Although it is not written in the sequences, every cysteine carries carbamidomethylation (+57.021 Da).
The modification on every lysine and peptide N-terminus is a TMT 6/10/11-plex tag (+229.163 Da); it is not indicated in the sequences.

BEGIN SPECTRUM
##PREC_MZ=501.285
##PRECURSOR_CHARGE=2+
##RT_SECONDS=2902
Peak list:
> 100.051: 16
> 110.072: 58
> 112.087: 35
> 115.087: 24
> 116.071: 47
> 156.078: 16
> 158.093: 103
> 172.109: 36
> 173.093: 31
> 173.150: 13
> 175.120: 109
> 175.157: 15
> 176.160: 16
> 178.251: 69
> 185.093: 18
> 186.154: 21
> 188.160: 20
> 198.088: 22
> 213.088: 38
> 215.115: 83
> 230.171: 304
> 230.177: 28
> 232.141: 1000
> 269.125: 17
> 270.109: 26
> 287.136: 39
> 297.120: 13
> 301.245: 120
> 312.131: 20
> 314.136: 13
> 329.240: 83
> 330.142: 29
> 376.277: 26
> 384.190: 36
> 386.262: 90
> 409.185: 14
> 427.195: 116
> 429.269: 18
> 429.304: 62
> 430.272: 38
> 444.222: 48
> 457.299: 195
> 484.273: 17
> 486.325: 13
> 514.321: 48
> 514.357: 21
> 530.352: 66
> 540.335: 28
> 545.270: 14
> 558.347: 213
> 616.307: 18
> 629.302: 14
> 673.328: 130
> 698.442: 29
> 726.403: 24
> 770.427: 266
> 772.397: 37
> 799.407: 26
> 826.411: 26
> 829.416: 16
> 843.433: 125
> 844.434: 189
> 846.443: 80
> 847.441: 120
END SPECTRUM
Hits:
1. VGATPDGR (prob. 99%)
Formula: C39[13C]4H73N12[15N]O14; Calculated monoisotopic mass: 1000.5504 Da; Bonds covered: 6 of 7; Organism: Desulfitobacterium hafniense; Neutral mass: 1000.555 Da
Peaks accounted for: 175.120 -> y1 | 232.141 -> y2 | 444.222 -> y4 | 545.270 -> y5 | 616.307 -> y6 | 673.328 -> y7 | 329.240 -> b1 | 386.262 -> b2 | 457.299 -> b3 | 558.347 -> b4 | 770.427 -> b6 | 158.093 -> y1-NH3 | 215.115 -> y2-NH3 | 330.142 -> y3-NH3 | 427.195 -> y4-NH3 | 540.335 -> b4-H2O | 301.245 -> a1 | 429.304 -> a3 | 530.352 -> a4 | 173.093 -> int(AT) | 185.093 -> int(PD-CO) | 213.088 -> int(PD) | 270.109 -> int(PDG) | 314.136 -> int(TPD) | 112.087 -> immonium R-NH3 | 230.171 -> intact tag

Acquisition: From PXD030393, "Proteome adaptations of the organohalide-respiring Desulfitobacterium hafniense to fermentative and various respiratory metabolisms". This one is from Desulfitobacterium hafniense DCB-2. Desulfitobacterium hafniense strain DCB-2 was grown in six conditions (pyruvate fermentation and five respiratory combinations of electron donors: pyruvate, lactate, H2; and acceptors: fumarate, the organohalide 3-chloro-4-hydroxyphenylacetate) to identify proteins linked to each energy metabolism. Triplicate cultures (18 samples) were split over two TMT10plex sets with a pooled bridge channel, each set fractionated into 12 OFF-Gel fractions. Sample conditions: strain: DCB-2; material: cells; extract: OFF-Gel peptide fraction; fraction: 05. The protease used was trypsin. Instrument: Orbitrap Fusion Lumos (fragmentation by HCD).